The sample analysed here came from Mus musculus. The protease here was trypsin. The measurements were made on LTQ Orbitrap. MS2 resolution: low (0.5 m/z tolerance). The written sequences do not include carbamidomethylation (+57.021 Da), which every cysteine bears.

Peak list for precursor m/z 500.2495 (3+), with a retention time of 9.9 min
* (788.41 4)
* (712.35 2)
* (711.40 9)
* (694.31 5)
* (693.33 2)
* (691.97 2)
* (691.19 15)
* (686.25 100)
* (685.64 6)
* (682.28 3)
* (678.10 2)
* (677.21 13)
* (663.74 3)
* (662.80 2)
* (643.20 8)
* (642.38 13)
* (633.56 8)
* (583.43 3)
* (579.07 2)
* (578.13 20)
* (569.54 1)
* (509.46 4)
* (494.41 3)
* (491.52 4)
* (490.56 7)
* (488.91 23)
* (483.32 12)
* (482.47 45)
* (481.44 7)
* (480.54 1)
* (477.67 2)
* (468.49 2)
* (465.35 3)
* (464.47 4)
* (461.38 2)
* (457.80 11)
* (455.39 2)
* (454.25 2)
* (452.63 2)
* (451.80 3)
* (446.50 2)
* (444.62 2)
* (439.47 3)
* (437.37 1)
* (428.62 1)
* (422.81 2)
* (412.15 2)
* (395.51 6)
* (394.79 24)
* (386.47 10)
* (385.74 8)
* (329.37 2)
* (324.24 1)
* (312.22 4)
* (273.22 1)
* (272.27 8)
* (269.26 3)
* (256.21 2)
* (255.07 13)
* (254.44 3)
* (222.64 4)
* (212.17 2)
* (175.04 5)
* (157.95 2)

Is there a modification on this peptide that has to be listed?
No, nothing to report.

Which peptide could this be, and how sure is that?
1. KSEHNDQSEIRR (0.99)

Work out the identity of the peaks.
| m/z | ion |
|---|---|
| 385.74 | y9+++ or y6-H2O++ |
| 394.79 | y6++ |
| 457.80 | y11+++ |
| 482.47 | b4 |
| 483.32 | b4 M+1 |
| 509.46 | y8++ |
| 578.13 | y9++ |
| 642.38 | y10++ or y5-H2O |
| 686.25 | y11++ |
| 711.40 | b6 |
| 712.35 | b6 M+1 |
| 788.41 | y6 |

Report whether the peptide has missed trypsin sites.
2 missed: after K1 and R11.

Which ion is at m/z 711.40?
The peak at m/z 711.40 is assigned to b6, which represents the first 6 residues (KSEHND), charge 1+.

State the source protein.
Interferon-induced protein with tetratricopeptide repeats 3 (Ifit3, Q64345), residues 82 to 93.

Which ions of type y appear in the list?
y6, y8, y9 and y11.